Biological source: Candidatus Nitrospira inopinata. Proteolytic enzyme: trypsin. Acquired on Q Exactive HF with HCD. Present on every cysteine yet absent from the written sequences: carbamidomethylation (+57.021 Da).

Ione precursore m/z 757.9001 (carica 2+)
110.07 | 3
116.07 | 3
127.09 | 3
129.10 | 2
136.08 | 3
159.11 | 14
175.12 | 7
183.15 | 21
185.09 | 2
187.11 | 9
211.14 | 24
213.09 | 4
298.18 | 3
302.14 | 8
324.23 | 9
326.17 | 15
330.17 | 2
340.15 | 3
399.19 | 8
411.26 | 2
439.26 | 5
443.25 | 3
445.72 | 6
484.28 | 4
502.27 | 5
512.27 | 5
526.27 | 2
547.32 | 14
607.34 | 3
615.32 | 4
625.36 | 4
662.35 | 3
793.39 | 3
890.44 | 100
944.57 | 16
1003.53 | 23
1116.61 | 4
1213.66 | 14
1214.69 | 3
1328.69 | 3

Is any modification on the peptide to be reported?
None.

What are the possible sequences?
SVDPILPMDASITR, high

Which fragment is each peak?
a2 159.11, y1 175.12, int. PI-CO 183.15, int. DP-CO 185.09, b2 187.11, int. PI 211.14, int. DP 213.09, b3 302.14, int. PIL 324.23, int. DPI 326.17, b4 399.19, int. DPIL 439.26, y8^2 445.72, a5 484.28, y9^2 502.27, b5 512.27, y5 547.32, y11^2 607.34, b6 625.36, y6 662.35, y7 793.39, y8 890.44, y9 1003.53, y10 1116.61, y11 1213.66, y12 1328.69

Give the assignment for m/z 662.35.
Identity of m/z 662.35: y6 - the last 6 residues (DASITR), charge 1+.